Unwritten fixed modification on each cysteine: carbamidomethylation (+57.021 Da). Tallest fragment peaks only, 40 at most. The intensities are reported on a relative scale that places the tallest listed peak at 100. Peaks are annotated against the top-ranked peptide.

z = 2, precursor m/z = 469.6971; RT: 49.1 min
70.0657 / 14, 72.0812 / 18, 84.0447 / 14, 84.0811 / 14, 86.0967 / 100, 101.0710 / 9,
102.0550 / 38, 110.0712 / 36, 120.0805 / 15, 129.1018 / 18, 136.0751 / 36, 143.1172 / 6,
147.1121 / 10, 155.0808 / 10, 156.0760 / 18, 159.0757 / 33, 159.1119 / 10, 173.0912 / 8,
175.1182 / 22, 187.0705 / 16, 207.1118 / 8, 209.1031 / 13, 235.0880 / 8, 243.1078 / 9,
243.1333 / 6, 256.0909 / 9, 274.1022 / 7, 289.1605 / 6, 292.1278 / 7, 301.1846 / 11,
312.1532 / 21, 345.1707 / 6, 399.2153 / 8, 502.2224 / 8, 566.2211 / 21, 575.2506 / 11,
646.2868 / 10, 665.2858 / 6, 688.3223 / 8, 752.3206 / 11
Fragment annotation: imm(V) at 72.08, imm(E-H2O) at 84.04, imm(E) at 102.06, a2 at 159.08, y1 at 175.12, b2 at 187.07, b3-H2O at 256.09, b3 at 274.10, y4-CH4SO at 502.22, y4 at 566.22, y5 at 665.29, y6-CH4SO at 688.32, y6 at 752.32
First choice: DASVM(ox)EDR
ID confidence: 0.99
Modified residues: oxidation on M5 | Formula: C35H59N11O17S | Calculated mass: 937.3811 Da | Precursor mass error: -1.6 ppm | Bonds covered: 4 of 7 | Observed mass: 937.380 Da | Peptide ends: one end was not made by the enzyme

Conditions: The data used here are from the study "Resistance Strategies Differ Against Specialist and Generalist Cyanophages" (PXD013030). Recorded for this sample: organism: Synechococcus; treatment: cyanophage infection. Digestion protease: trypsin. Measured on Q Exactive (HCD).